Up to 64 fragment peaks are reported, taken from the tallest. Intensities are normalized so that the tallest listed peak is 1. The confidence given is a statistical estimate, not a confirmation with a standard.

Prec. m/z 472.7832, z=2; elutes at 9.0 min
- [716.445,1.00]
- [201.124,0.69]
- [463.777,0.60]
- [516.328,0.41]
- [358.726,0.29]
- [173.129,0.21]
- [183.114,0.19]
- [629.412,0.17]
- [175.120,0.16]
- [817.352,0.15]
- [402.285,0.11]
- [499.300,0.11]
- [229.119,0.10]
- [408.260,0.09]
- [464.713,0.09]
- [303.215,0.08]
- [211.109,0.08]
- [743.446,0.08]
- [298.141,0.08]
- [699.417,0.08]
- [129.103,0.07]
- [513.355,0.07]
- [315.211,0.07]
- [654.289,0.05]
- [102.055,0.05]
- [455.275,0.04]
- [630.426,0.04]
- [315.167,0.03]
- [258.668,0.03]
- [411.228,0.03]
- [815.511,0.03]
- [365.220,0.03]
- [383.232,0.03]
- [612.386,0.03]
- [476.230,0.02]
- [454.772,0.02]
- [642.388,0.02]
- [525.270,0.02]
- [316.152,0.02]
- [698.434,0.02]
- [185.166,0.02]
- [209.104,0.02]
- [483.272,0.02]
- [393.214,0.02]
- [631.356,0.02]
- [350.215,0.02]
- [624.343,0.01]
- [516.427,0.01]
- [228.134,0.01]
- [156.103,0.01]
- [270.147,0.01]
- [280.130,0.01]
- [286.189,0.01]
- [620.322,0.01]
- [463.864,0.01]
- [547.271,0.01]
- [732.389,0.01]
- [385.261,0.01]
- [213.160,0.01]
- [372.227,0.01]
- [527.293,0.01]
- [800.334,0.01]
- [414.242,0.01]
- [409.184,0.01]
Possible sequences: {"EVSLNVKR": "high, 99%"}
Modifications: none; Chemical formula: C40H73N13O13; Theoretical neutral mass: 943.5451 Da; Precursor mass error: +7.2 ppm; Intensity explained: 76%; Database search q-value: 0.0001; Residues the ladder does not order: none
Peak assignments: 102.055 -> a1 | 175.120 -> y1 | 201.124 -> a2 | 211.109 -> b2-H2O | 228.134 -> LN internal | 229.119 -> b2 | 258.668 -> y4^2 | 286.189 -> y2-NH3 | 298.141 -> b3-H2O | 303.215 -> y2 | 315.167 -> SLN internal | 315.211 -> y5^2 | 316.152 -> b3 | 350.215 -> y6-NH3^2 | 358.726 -> y6^2 | 385.261 -> y3-NH3 | 402.285 -> y3 | 408.260 -> y7^2 | 411.228 -> b4-H2O | 463.777 -> p-H2O^2 | 499.300 -> y4-NH3 | 516.328 -> y4 | 525.270 -> b5-H2O | 612.386 -> y5-NH3 | 624.343 -> b6-H2O | 629.412 -> y5 | 698.434 -> y6-H2O | 699.417 -> y6-NH3 | 716.445 -> y6 | 815.511 -> y7

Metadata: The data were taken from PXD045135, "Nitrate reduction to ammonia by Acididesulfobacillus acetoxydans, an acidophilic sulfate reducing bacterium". The sample derives from Acididesulfobacillus acetoxydans. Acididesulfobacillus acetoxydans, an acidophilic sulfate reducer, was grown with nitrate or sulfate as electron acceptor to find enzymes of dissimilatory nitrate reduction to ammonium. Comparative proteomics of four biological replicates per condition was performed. Experimental condition: strain: DSM 29876; material: cells; medium: anoxic basal medium with glycerol and yeast extract; time: mid-exponential phase; treatment: sulfate as electron acceptor (20 mM sulfate). Digestion enzyme: trypsin. Fragmentation by HCD; spectra measured on Orbitrap Exploris 480.